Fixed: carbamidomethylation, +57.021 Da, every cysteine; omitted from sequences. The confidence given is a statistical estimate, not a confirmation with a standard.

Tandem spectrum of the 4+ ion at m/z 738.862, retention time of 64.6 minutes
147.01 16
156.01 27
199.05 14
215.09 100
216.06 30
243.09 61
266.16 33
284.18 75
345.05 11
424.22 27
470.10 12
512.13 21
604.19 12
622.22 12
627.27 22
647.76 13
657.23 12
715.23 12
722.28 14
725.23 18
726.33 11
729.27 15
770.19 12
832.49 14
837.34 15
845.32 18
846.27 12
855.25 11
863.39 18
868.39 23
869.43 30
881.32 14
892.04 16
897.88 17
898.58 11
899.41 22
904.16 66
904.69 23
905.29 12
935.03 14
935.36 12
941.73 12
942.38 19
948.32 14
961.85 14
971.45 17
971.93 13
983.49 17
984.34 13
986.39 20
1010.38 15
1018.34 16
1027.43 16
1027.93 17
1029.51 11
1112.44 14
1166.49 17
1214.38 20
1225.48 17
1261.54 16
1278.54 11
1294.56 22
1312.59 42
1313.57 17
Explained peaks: {"y1": 147.01, "y2": 284.18, "y4": 512.13, "y5": 627.27, "y7": 868.39, "y8": 983.49, "y9": 1112.44, "y10": 1225.48, "y11": 1312.59, "y12²⁺": 725.23, "y14²⁺": 863.39, "y16²⁺": 971.45, "y17²⁺": 1027.93, "y23³⁺": 904.16, "b2": 243.09, "b8": 899.41, "y2-H2O": 266.16, "b8-H2O": 881.32, "a2": 215.09, "y8+i": 984.34, "y11+i": 1313.57}
Best match: IESQ(-nh3)ENSKLSQEFHSLEDKLDLDHK [25%]; IESQEN(-nh3)SKLSQEFHSLEDKLDLDHK [25%]; IESQENSKLSQ(-nh3)EFHSLEDKLDLDHK [15%]
Precursor neutral mass: 2951.419 Da

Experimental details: The proteins underwent trypsin digestion. The experiment used HCD for fragmentation. Low-resolution MS/MS; allow 0.5 m/z on fragment masses.